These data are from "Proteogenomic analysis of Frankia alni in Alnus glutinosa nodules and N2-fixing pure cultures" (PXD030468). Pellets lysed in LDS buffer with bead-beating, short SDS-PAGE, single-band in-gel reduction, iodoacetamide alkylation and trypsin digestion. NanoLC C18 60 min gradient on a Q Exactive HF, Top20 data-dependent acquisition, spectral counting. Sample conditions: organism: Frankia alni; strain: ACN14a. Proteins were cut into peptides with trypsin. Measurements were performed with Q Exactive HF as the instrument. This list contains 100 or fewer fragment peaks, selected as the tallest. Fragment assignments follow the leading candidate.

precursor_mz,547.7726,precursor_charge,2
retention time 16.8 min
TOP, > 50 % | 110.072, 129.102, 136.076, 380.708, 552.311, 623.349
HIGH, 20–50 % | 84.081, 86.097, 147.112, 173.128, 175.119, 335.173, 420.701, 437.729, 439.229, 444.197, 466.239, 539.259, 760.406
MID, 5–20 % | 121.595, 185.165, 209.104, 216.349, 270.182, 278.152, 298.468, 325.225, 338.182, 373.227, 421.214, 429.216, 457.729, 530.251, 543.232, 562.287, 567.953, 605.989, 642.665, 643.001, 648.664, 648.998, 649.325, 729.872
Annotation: Imm-L/I (86.10), Imm-H (110.07), Imm-Y (136.08), y1 (175.12), HA internal (209.10), y2 (338.18), y6++ (380.71), y3-H2O (421.21), y7-NH3++ (429.22), y7++ (437.73), y3 (439.23), y8-NH3++ (457.73), y8++ (466.24), parent-NH3++ (539.26), b5 (543.23), y4 (552.31), y5 (623.35), y6 (760.41)
Match: YGNHALTYR
Probability correct: 99%
Other possibilities: none
Mods: none
Precursor mass error: +0.1 ppm
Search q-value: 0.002